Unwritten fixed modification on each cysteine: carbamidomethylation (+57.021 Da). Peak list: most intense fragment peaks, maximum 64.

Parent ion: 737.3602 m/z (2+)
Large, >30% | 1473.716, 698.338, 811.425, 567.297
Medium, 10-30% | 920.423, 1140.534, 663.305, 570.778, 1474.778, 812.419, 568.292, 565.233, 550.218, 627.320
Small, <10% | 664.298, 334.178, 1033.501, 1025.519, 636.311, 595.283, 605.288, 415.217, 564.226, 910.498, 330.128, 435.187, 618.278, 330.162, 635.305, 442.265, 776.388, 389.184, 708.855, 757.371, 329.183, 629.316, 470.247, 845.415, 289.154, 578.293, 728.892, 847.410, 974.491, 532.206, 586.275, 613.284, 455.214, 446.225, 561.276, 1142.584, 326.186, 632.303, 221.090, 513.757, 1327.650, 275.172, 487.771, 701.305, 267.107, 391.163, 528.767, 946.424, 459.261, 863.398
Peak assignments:
mz,ion
470.247,y4
567.297,y5 +P
698.338,y6 +M
811.425,y7 +I
910.498,y8 +V
1025.519,y9 +D
1140.534,y10 +D
570.778,y10²⁺
627.320,y11²⁺ +I
708.855,y12²⁺ +Y
221.090,b2 +GY
334.178,b3 +I
564.226,b5 +DD
663.305,b6 +V
776.388,b7 +I
635.305,a6
1473.716,p
330.128,internal DDV
Putative IDs:
#1 GYIDDVIMPHGTR - 0.99
Modified residues: none | Formula: C64H100N18O20S | Theoretical neutral mass: 1472.7082 Da | Share of listed intensity explained: 55% | Cleavages seen: 9 of 12 | Source protein: Propionyl-CoA carboxylase beta chain (CCNA_02054, A0A0H3CB02)

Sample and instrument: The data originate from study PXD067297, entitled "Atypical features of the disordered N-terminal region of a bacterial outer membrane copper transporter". Origin (species): Caulobacter vibrioides NA1000. Experimental condition: strain: NA1000; medium: PYE. The protease used was trypsin. The instrument used was timsTOF Pro.